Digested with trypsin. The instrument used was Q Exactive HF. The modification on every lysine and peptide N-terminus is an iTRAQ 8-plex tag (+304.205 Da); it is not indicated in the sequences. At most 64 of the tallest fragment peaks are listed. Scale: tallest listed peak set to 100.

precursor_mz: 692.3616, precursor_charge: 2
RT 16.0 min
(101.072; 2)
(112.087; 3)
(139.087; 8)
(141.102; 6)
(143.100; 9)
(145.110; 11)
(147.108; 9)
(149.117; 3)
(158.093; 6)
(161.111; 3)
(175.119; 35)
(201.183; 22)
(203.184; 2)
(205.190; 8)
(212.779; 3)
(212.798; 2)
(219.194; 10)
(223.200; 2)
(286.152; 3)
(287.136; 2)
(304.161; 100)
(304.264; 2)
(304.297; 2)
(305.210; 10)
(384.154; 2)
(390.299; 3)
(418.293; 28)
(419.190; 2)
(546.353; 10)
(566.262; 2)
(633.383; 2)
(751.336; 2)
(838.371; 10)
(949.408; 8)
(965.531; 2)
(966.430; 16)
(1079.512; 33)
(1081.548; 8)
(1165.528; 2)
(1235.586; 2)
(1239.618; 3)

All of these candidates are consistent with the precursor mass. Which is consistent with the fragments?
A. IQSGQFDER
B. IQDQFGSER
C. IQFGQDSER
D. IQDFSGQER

The answer is A.

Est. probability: 99%
Peak identities: y1 175.119; y2 304.161; y3 419.190; y4 566.262; y6 751.336; y7 838.371; y8 966.430; b1 418.293; b2 546.353; b3 633.383; b6 965.531; y1-NH3 158.093; y2-H2O 286.152; y2-NH3 287.136; y8-NH3 949.408; a1 390.299; Imm-Q 101.072; Imm-R-NH3 112.087; whole tag 305.210